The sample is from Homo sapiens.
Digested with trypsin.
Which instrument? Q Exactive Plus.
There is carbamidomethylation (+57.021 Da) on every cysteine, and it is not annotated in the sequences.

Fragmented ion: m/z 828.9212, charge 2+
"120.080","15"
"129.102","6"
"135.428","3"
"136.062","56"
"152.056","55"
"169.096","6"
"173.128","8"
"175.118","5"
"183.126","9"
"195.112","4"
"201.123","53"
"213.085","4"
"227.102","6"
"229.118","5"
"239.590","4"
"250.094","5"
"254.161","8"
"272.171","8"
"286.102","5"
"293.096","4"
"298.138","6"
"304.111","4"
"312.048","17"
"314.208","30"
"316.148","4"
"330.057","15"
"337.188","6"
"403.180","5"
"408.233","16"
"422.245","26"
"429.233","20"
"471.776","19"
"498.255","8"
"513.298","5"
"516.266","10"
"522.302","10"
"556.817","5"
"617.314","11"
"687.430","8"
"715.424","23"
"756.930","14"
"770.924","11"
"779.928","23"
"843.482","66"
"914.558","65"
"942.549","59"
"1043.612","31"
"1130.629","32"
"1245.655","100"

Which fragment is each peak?
254.161 [b2] | 408.233 [b4] | 715.424 [b7] | 843.482 [b8] | 422.245 [b8(2+)] | 942.549 [b9] | 471.776 [b9(2+)] | 522.302 [b10(2+)] | 1130.629 [b11] | 1245.655 [b12] | 201.123 [y2-98] | 314.208 [y3-98] | 429.233 [y4-98] | 516.266 [y5-98] | 617.314 [y6-98] | 513.298 [b10-18(2+)] | 556.817 [b11-18(2+)] | 687.430 [a7] | 914.558 [a9] | 779.928 [p-98(2+)] | 195.112 [int. PP] | 229.118 [int. DL] | 286.102 [int. TSD-18] | 298.138 [int. SDL-18] | 304.111 [int. TSD] | 316.148 [int. SDL] | 403.180 [int. VTSD]

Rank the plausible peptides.
RPPGPPLQVTSDLS(+79.97)L
Probability: 99%

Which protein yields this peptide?
Isoform 2 of Formin-like protein 1 (FMNL1, O95466-2), residues 1090 to 1104.

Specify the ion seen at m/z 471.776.
Assignment for m/z 471.776: b9(2+), i.e. the first 9 residues (RPPGPPLQV), charge 2+.